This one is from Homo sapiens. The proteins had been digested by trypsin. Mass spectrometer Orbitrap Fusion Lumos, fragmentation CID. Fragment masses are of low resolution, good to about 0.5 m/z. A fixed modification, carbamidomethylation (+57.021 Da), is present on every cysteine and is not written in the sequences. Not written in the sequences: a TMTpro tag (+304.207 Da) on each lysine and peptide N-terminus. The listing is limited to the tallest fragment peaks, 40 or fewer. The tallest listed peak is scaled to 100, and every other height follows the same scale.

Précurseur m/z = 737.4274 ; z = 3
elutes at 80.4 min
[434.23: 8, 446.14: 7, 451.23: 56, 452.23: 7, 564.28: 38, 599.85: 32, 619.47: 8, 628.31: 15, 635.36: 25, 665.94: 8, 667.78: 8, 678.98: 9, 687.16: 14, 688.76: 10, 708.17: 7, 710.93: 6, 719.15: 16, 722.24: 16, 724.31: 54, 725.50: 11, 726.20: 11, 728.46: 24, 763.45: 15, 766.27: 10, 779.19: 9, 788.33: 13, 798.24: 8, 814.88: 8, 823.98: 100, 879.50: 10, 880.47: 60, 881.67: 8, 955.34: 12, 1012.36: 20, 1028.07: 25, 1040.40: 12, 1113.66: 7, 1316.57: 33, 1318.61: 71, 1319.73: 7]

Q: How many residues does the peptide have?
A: Peptide length = 15 residues.

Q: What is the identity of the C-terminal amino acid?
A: K, that is, lysine.

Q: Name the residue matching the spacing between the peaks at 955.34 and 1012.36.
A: It works out to 57.02, which fits glycine (G) (residue mass 57.02).

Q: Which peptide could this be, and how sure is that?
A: SLSDFTGPPQLQALK
Conf.: firm, 99%

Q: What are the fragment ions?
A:
ion	m/z
y1-NH3	434.23
y1	451.23
y1 13C	452.23
y2	564.28
y8++	599.85
y9-H2O++	619.47
y9++	628.31
y3	635.36
b10++	667.78
y10++	678.98
b11++	724.31
y4	763.45
b12++	788.33
b13-H2O++	814.88
b13++	823.98
b14++	880.47
b6	955.34
b7	1012.36
b10-H2O	1316.57

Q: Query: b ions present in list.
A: b6, b7, b10, b11, b12, b13 and b14.

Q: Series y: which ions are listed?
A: y1, y2, y3, y4, y8, y9 and y10.